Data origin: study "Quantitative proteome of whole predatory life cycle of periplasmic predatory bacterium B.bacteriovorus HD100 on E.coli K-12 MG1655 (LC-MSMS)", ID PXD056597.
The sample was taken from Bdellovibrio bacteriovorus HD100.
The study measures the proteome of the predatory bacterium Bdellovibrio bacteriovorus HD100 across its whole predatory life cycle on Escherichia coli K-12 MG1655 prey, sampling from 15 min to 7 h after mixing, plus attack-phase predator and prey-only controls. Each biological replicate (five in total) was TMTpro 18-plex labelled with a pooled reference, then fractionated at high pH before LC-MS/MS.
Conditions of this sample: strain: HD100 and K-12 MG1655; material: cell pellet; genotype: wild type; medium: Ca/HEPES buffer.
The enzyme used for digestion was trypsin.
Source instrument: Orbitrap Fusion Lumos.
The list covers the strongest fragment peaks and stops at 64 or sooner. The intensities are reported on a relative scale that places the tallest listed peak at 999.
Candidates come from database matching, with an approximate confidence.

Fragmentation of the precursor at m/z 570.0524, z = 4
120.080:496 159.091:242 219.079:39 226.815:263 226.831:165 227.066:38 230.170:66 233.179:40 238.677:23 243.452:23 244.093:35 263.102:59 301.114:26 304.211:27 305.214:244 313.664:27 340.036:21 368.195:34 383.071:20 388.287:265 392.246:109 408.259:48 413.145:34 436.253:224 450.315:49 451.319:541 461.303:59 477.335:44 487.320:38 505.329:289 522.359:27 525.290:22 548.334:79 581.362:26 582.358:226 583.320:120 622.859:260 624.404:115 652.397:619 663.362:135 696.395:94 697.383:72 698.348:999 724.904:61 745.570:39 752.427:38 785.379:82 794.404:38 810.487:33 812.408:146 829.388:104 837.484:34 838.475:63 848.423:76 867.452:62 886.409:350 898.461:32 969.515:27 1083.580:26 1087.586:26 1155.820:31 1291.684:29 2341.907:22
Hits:
* [TMTpro]-MFDMGFK[TMTpro]DDMK[TMTpro]	0.99
Formula: C83[13C]21H164N16[15N]6O27S3 | Monoisotopic mass: 2276.1825 Da | Mass error: -0.9 ppm | Share of listed intensity explained: 57% | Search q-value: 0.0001 | From protein: ATP-dependent RNA helicase (rhlB, Q6MHS8) | Neutral mass: 2276.180 Da | Residues whose order the peaks leave open: none
Ion assignments: Imm-F at 120.080 | int. FD at 263.102 | whole tag at 305.214 | a1 at 408.259 | b1 at 436.253 | y1 at 451.319 | int. K[TMTpro]D at 548.334 | y2 at 582.358 | b2 at 583.320 | y5 2+ at 622.859 | int. K[TMTpro]DD at 663.362 | y6 2+ at 696.395 | y3 at 697.383 | b3 at 698.348 | y7 2+ at 724.904 | int. GFK[TMTpro]D at 752.427 | y4-H2O at 794.404 | y4 at 812.408 | b4 at 829.388 | b9 2+ at 848.423 | b5 at 886.409